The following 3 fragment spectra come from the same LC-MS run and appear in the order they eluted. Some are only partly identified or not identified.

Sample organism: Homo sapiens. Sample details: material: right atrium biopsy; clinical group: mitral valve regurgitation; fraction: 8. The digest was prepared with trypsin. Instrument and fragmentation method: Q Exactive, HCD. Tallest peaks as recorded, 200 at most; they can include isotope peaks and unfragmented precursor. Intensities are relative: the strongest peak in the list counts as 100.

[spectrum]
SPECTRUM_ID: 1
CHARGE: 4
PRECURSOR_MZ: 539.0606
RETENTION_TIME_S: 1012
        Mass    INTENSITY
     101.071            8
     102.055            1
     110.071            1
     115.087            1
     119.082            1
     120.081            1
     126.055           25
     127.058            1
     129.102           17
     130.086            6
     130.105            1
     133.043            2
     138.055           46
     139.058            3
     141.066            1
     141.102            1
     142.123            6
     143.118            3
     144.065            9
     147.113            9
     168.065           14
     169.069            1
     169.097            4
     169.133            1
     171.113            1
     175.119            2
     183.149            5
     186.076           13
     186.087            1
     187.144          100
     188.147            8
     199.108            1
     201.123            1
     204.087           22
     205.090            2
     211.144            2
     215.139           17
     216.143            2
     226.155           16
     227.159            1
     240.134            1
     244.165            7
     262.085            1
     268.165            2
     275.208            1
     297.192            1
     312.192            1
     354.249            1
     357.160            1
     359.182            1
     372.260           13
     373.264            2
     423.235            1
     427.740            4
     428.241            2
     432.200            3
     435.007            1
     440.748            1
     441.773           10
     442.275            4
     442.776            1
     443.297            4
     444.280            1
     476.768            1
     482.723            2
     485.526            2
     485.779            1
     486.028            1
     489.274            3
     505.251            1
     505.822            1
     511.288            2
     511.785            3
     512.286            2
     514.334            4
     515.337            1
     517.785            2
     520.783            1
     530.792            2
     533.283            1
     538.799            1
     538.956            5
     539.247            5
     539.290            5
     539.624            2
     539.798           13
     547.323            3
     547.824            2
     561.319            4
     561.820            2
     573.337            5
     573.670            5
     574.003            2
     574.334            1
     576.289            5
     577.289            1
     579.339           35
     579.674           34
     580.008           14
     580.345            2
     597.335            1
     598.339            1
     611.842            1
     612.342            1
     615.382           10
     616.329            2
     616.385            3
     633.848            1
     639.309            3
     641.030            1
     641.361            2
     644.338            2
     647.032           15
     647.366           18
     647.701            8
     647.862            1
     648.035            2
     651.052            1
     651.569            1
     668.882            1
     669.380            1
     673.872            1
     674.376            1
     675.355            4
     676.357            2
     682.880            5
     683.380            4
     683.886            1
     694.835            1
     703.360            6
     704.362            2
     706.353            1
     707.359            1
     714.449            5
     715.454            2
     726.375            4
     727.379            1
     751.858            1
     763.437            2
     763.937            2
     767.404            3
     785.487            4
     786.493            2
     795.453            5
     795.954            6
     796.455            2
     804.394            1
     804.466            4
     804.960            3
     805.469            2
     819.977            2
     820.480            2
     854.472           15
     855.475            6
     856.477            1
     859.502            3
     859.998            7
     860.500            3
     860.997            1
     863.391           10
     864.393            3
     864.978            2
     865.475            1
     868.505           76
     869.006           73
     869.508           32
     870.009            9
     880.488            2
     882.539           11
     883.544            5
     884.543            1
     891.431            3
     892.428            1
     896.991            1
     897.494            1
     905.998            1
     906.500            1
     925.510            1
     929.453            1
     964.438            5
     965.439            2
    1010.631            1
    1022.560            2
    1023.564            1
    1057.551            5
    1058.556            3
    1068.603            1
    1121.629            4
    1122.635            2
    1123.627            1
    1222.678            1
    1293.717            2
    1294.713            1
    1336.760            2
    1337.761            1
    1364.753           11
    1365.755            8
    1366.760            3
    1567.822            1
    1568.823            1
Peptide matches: no reliable match
Observed mass: 2152.213 Da

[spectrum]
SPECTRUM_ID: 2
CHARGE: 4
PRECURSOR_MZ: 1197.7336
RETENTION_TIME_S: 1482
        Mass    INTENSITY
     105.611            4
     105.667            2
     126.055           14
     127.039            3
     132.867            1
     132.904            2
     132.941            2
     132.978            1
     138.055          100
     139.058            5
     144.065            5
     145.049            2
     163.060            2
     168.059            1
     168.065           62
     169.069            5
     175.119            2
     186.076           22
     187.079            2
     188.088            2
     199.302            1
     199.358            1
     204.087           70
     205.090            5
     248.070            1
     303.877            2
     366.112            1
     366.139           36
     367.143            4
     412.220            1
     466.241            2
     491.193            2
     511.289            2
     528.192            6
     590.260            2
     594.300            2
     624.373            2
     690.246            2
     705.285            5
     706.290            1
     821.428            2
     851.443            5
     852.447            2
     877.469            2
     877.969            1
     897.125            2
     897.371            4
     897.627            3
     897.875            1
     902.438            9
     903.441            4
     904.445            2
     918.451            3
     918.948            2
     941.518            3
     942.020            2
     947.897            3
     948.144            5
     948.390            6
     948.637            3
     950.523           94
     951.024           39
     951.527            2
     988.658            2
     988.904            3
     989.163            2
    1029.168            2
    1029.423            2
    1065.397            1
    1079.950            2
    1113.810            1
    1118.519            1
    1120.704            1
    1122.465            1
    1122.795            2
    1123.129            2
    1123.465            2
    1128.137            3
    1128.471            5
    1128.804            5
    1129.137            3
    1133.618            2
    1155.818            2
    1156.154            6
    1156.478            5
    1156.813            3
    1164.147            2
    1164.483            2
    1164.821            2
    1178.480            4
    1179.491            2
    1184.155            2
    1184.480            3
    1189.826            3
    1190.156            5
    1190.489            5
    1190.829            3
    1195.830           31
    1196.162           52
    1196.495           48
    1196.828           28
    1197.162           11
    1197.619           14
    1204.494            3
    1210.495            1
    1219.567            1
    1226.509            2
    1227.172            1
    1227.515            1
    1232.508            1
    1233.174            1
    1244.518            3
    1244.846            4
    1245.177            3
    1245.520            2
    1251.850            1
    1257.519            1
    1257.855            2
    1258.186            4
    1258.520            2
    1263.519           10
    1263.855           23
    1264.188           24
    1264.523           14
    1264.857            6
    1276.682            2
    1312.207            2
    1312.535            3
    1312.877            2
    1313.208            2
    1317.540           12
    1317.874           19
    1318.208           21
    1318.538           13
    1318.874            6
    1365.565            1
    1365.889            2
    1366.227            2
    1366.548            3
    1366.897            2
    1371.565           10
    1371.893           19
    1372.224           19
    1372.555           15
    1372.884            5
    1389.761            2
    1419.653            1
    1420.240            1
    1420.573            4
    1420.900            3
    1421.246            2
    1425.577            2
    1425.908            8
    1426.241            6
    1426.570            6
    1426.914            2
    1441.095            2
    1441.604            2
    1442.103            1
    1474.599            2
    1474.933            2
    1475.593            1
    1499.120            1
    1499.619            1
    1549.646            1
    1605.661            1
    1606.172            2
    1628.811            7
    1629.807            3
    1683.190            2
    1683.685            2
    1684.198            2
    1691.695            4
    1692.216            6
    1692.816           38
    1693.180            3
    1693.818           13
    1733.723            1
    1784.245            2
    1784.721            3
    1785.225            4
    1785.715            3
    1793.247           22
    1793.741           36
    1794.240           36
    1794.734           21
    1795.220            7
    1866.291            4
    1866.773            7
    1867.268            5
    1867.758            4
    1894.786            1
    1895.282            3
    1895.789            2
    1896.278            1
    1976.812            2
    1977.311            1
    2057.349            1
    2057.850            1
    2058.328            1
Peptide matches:
- SC(cam)KDVDEC(cam)ALGTHN(HexNAc3Hex4Fuc1)C(cam)SEAETC(cam)HNIQGSFR picked at isotope +2 | 90%
Theoretical neutral mass: 4784.8940 Da | Share of listed intensity explained: 64% | Observed mass: 4786.905 Da (M+2 peak)
Assignments:
| m/z | ion |
|---|---|
| 175.119 | y1 |
| 466.241 | y4 |
| 594.300 | y5 |
| 821.428 | y7 |
| 1219.567 | y10 |
| 1419.653 | y12 |
| 248.070 | b2 |
| 491.193 | b4 |
| 590.260 | b5 |
| 705.285 | b6 |
| 1065.397 | b9 |
| 1178.480 | b10 |
| 138.055 | HexNAc fragment |
| 144.065 | HexNAc fragment |
| 168.065 | HexNAc-2H2O |
| 186.076 | HexNAc-H2O |
| 204.087 | HexNAc |
| 366.139 | HexHexNAc |
| 528.192 | Hex2HexNAc |
| 897.125 | Y1^4+ |
| 947.897 | Y2^4+ |
| 1128.137 | Y0^3+ |
| 1195.830 | Y1^3+ |
| 1244.518 | Y1+Fuc^3+ |
| 1263.519 | Y2^3+ |
| 1312.207 | Y2+Fuc^3+ |
| 1317.540 | Y3^3+ |
| 1371.565 | Y4^3+ |
| 1425.577 | Y5^3+ |
| 1691.695 | Y0^2+ |
| 1793.247 | Y1^2+ |
| 1894.786 | Y2^2+ |
| 139.058 | HexNAc fragment 13C |
| 169.069 | HexNAc-2H2O 13C |
| 187.079 | HexNAc-H2O 13C |
| 205.090 | HexNAc 13C |
| 367.143 | HexHexNAc 13C |
| 706.290 | b6 13C |
| 897.371 | Y1^4+ 13C |
| 897.627 | Y1^4+ 13C2 |
| 897.875 | Y1^4+ 13C3 |
| 948.144 | Y2^4+ 13C |
| 948.390 | Y2^4+ 13C2 |
| 948.637 | Y2^4+ 13C3 |
| 1128.471 | Y0^3+ 13C |
| 1128.804 | Y0^3+ 13C2 |
| 1129.137 | Y0^3+ 13C3 |
| 1179.491 | b10 13C |
| 1196.162 | Y1^3+ 13C |
| 1196.495 | Y1^3+ 13C2 |
| 1196.828 | Y1^3+ 13C3 |
| 1244.846 | Y1+Fuc^3+ 13C |
| 1245.177 | Y1+Fuc^3+ 13C2 |
| 1245.520 | Y1+Fuc^3+ 13C3 |
| 1263.855 | Y2^3+ 13C |
| 1264.188 | Y2^3+ 13C2 |
| 1264.523 | Y2^3+ 13C3 |
| 1312.535 | Y2+Fuc^3+ 13C |
| 1312.877 | Y2+Fuc^3+ 13C2 |
| 1313.208 | Y2+Fuc^3+ 13C3 |
| 1317.874 | Y3^3+ 13C |
| 1318.208 | Y3^3+ 13C2 |
| 1318.538 | Y3^3+ 13C3 |
| 1371.893 | Y4^3+ 13C |
| 1372.224 | Y4^3+ 13C2 |
| 1372.555 | Y4^3+ 13C3 |
| 1425.908 | Y5^3+ 13C |
| 1426.241 | Y5^3+ 13C2 |
| 1426.570 | Y5^3+ 13C3 |
| 1793.741 | Y1^2+ 13C |
| 1794.240 | Y1^2+ 13C2 |
| 1794.734 | Y1^2+ 13C3 |
| 1895.282 | Y2^2+ 13C |
| 1895.789 | Y2^2+ 13C2 |
| 1896.278 | Y2^2+ 13C3 |

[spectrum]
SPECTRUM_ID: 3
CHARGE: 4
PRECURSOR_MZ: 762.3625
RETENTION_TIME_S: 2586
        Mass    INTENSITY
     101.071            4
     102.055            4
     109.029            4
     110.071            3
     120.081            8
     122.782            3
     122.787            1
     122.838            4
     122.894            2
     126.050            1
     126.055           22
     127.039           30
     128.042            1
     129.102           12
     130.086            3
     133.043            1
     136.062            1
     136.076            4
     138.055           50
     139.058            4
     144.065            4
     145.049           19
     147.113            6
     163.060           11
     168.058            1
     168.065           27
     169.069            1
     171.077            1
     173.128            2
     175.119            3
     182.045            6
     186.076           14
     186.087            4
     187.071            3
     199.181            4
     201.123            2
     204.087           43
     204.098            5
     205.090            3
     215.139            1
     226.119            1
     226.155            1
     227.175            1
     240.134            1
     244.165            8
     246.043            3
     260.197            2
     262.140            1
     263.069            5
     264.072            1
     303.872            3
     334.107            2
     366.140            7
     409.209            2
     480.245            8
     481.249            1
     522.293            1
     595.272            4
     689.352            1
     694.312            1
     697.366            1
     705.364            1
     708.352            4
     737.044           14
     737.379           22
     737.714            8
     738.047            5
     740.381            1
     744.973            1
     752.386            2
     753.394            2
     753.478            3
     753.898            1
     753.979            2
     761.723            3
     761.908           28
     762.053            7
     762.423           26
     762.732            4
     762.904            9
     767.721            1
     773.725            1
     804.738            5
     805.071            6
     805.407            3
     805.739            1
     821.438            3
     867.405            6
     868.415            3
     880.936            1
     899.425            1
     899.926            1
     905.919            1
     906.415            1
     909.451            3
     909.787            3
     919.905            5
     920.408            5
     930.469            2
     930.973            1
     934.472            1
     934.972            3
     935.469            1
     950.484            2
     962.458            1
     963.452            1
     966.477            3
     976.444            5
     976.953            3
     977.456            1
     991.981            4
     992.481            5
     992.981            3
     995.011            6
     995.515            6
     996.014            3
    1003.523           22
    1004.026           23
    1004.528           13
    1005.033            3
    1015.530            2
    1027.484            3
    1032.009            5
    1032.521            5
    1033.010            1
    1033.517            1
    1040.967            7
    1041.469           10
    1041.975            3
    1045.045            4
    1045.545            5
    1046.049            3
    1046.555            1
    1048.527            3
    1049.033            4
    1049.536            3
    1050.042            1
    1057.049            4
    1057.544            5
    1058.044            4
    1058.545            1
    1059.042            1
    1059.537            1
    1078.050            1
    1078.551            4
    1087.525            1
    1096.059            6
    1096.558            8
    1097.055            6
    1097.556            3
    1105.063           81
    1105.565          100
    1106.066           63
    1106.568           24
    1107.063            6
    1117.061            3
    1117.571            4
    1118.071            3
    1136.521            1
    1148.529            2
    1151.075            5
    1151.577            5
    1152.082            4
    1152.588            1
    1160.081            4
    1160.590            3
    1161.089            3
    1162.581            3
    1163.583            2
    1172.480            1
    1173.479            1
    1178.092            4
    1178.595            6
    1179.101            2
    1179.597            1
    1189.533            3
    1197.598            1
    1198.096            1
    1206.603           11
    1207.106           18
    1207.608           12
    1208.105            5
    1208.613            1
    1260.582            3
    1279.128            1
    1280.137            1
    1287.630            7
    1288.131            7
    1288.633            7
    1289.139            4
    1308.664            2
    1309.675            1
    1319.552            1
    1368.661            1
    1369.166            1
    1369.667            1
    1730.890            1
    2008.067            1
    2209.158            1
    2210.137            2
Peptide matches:
- LIDNN(HexNAc2Hex3Fuc1)KTEKEILDAFDK picked at isotope +2 | 90%
Theoretical neutral mass: 3043.4119 Da | Share of listed intensity explained: 58% | Observed mass: 3045.421 Da (M+2 peak)
Assignments:
| m/z | ion |
|---|---|
| 147.113 | y1 |
| 262.140 | y2 |
| 409.209 | y3 |
| 480.245 | y4 |
| 595.272 | y5 |
| 708.352 | y6 |
| 821.438 | y7 |
| 950.484 | y8 |
| 1308.664 | y11 |
| 227.175 | b2 |
| 930.469 | b16^2+ |
| 129.102 | y1-H2O |
| 130.086 | y1-NH3 |
| 199.181 | a2 |
| 138.055 | HexNAc fragment |
| 144.065 | HexNAc fragment |
| 168.065 | HexNAc-2H2O |
| 186.076 | HexNAc-H2O |
| 204.087 | HexNAc |
| 366.140 | HexHexNAc |
| 737.044 | Y1^3+ |
| 804.738 | Y2^3+ |
| 1003.523 | Y0^2+ |
| 1105.063 | Y1^2+ |
| 1178.092 | Y1+Fuc^2+ |
| 1206.603 | Y2^2+ |
| 1287.630 | Y3^2+ |
| 1368.661 | Y4^2+ |
| 187.071 | int(DA) |
| 102.055 | Imm-E |
| 120.081 | Imm-F |
| 139.058 | HexNAc fragment 13C |
| 169.069 | HexNAc-2H2O 13C |
| 205.090 | HexNAc 13C |
| 481.249 | y4 13C |
| 737.379 | Y1^3+ 13C |
| 737.714 | Y1^3+ 13C2 |
| 738.047 | Y1^3+ 13C3 |
| 805.071 | Y2^3+ 13C |
| 805.407 | Y2^3+ 13C2 |
| 805.739 | Y2^3+ 13C3 |
| 930.973 | b16^2+ 13C |
| 1004.026 | Y0^2+ 13C |
| 1004.528 | Y0^2+ 13C2 |
| 1005.033 | Y0^2+ 13C3 |
| 1105.565 | Y1^2+ 13C |
| 1106.066 | Y1^2+ 13C2 |
| 1106.568 | Y1^2+ 13C3 |
| 1178.595 | Y1+Fuc^2+ 13C |
| 1179.101 | Y1+Fuc^2+ 13C2 |
| 1179.597 | Y1+Fuc^2+ 13C3 |
| 1207.106 | Y2^2+ 13C |
| 1207.608 | Y2^2+ 13C2 |
| 1208.105 | Y2^2+ 13C3 |
| 1288.131 | Y3^2+ 13C |
| 1288.633 | Y3^2+ 13C2 |
| 1289.139 | Y3^2+ 13C3 |
| 1309.675 | y11 13C |
| 1369.166 | Y4^2+ 13C |
| 1369.667 | Y4^2+ 13C2 |